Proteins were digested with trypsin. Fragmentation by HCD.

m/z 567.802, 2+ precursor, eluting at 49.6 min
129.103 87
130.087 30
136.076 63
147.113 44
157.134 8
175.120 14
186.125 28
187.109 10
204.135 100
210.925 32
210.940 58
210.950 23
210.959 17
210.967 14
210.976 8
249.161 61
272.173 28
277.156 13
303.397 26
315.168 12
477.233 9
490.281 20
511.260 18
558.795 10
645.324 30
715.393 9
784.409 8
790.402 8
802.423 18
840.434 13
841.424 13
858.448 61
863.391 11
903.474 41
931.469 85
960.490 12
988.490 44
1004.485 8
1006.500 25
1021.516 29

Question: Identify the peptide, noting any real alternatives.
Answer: LYGRPAGSEGK
Certainty: very strong, 99%

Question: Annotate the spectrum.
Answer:
204.135	y2
129.103	y1-H2O
931.469	b9
136.076	immonium Y
249.161	a2
858.448	y9
988.490	b10
147.113	y1
903.474	a9
645.324	y7
130.087	y1-NH3
1021.516	y10
186.125	y2-H2O
490.281	b4
511.260	y10(2+)
802.423	b8
277.156	b2
840.434	y9-H2O
841.424	y9-NH3
315.168	y3-H2O
960.490	a10
187.109	y2-NH3
558.795	prec-H2O(2+)
477.233	y5
715.393	b7
784.409	b8-H2O
1004.485	y10-NH3

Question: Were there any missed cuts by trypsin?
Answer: No site was missed.

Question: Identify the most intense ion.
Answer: The ion y2 gives the peak at m/z 204.135; it corresponds to the last 2 residues (GK), charge 1+.

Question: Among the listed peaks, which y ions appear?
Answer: y1, y2, y5, y7, y9 and y10.

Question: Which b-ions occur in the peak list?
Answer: b2, b4, b7, b8, b9 and b10.